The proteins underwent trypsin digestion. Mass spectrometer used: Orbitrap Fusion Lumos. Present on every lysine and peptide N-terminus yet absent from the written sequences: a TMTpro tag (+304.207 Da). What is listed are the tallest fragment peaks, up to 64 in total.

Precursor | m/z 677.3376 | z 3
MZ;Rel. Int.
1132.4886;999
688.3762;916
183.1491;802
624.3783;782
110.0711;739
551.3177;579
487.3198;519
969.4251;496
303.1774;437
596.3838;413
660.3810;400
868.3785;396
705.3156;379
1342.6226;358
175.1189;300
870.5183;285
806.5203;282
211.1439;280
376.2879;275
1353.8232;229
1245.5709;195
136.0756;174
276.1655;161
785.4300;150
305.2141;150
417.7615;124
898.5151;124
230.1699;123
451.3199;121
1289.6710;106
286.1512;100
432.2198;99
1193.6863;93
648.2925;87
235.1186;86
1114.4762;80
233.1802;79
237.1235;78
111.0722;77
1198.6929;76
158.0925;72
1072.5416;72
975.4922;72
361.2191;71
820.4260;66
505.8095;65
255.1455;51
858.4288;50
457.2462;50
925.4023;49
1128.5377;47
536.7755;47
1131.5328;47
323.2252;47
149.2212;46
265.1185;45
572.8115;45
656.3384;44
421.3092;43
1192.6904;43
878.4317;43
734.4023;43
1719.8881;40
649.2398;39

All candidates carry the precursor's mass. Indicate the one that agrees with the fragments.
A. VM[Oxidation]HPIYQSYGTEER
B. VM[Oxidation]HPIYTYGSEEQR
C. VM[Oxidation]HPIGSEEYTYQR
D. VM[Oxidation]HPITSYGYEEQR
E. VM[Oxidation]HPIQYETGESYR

The peptide is VM[Oxidation]HPIYTYGSEEQR (B).

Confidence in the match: almost certain, 99%
Ion assignments:
y9: 1132.4886
b3: 688.3762
int. PI-CO: 183.1491
b3-CH4SO: 624.3783
Imm-H: 110.0711
b2: 551.3177
b2-CH4SO: 487.3198
y8: 969.4251
y2: 303.1774
a3: 660.3810
y7: 868.3785
y6: 705.3156
y11: 1342.6226
y1: 175.1189
a5: 870.5183
int. PI: 211.1439
a1: 376.2879
y10: 1245.5709
Imm-Y: 136.0756
b4: 785.4300
cleaved tag: 305.2141
b5: 898.5151
y2-NH3: 286.1512
y3: 432.2198
y5: 648.2925
int. HP: 235.1186
y9-H2O: 1114.4762
int. YT-CO: 237.1235
y1-NH3: 158.0925
int. YT: 265.1185
b7-H2O++: 572.8115